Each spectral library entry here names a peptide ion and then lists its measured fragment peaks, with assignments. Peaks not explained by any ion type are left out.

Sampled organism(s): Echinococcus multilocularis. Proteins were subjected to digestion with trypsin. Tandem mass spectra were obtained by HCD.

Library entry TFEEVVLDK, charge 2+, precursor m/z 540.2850
84.045	14	E-H2O immonium
84.082	10	K-NH3 immonium
86.097	64	L/I immonium
102.056	8	E immonium
120.081	40	F immonium
129.103	16	y1-H2O
130.087	9	y1-NH3
147.113	16	y1
221.128	100	a2
249.123	19	b2
262.140	14	y2
358.161	11	int EEV
375.224	15	y3
474.292	10	y4
831.441	14	y7
ID confidence: 0.99

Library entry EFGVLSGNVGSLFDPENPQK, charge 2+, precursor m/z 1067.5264
147.113	10	y1
201.123	6	int LS
226.119	19	int PQ
227.102	6	int PE
249.123	12	a2
258.144	13	y2-NH3
259.108	34	b2-H2O
277.119	8	b2
304.165	8	int FGV
316.129	10	b3-H2O
334.140	27	b3
341.145	15	int PEN
358.173	6	int SGNV
372.226	54	y3
405.214	16	a4
415.197	26	b4-H2O
433.209	13	b4
486.268	22	y4
528.282	10	b5-H2O
615.314	9	y5
695.334	10	y6-NH3
712.362	100	y6
827.390	14	y7
885.446	7	b9-H2O
974.457	13	y8
1087.545	6	y9
1174.572	6	y10
1231.595	28	y11
1330.658	6	y12
1501.725	7	y14
1588.758	8	y15
ID confidence: 0.99

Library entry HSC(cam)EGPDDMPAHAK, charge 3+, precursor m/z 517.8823
110.072	100	H immonium
129.102	39	y1-H2O
130.086	7	y1-NH3
147.113	13	y1
209.104	26	int AH
213.087	21	int PD
218.150	14	y2
225.098	22	b2
262.153	23	y5++
306.156	20	int PAH
328.115	27	int PDD
355.208	34	y3
367.121	7	b3-H2O
377.193	21	int PAHA
385.131	28	b3
426.246	18	y4
514.172	28	b4
523.298	96	y5
553.181	23	b5-H2O
571.191	56	b5
654.339	14	y6
769.363	9	y7
783.271	10	b7
880.289	13	b8-H2O
884.389	11	y8
898.300	47	b8
ID confidence: 0.99

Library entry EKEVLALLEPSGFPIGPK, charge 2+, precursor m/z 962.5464
147.113	6	y1
229.118	7	int EV
240.134	31	b2-H2O
244.165	9	y2
258.144	23	b2
301.187	26	y3
342.202	6	int EVL
369.176	19	b3-H2O
387.187	25	b3
413.239	7	int EVLA
468.244	14	b4-H2O
486.253	11	b4
511.324	80	y5
581.328	9	b5-H2O
652.366	8	b6-H2O
658.396	6	y6
670.375	10	b6
715.413	9	y7
765.456	9	b7-H2O
783.458	11	b7
802.442	6	y8
896.539	7	b8
899.497	100	y9
1010.527	13	y10-H2O
1025.591	6	b9
1028.541	35	y10
1141.625	47	y11
1254.705	33	y12
1325.742	31	y13
1438.829	16	y14
ID confidence: 0.99